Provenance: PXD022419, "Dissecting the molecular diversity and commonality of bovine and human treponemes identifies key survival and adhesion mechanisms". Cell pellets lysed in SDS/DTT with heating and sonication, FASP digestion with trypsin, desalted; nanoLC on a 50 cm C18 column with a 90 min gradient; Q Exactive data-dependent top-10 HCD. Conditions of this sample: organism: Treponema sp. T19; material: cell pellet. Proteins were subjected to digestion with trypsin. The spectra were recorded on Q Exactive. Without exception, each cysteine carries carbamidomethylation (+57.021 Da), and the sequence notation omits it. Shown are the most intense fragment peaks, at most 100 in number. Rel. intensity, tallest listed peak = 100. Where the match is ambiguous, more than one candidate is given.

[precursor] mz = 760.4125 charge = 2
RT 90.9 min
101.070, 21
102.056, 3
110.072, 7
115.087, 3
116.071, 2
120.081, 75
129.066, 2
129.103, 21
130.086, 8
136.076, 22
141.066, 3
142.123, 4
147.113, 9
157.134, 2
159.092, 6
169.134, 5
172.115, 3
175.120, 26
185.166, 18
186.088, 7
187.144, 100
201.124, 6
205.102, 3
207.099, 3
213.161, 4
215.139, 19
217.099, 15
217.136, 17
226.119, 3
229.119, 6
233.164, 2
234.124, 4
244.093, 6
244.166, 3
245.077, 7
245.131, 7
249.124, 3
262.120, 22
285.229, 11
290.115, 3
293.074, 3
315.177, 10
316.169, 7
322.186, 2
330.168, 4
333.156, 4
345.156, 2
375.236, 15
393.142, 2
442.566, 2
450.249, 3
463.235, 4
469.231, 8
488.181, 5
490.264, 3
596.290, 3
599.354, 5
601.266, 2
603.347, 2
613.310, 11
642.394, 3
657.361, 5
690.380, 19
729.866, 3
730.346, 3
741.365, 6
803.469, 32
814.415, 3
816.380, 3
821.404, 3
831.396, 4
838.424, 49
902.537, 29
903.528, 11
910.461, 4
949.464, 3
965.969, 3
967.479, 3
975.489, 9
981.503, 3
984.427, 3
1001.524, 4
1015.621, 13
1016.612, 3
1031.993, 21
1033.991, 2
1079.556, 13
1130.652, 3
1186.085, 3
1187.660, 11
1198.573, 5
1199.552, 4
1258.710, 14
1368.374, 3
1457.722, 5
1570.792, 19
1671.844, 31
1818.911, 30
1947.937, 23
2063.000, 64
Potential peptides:
#1 FNAGDIVISLDSLR - 0.99
PTMs: none; Molecular formula: C67H110N18O22; Error: +4.1 ppm; Explained intensity: 27%; Backbone bonds with an ion: 11 of 13; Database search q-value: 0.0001; Protein match: Endoribonuclease YbeY (ybeY, A0AA87TER9); Observed mass: 1518.810 Da; Order taken from the database: F1-N2, S12-L13
Assigned peaks: {"Imm-F": 120.081, "y1": 175.120, "a2": 234.124, "internal-AGD": 244.093, "b2": 262.120, "b3": 333.156, "y3": 375.236, "b5-NH3": 488.181, "y4": 490.264, "b6-NH3": 601.266, "y5": 603.347, "y6": 690.380, "y7": 803.469, "y8": 902.537, "y9": 1015.621, "y10": 1130.652, "y11": 1187.660, "y12": 1258.710}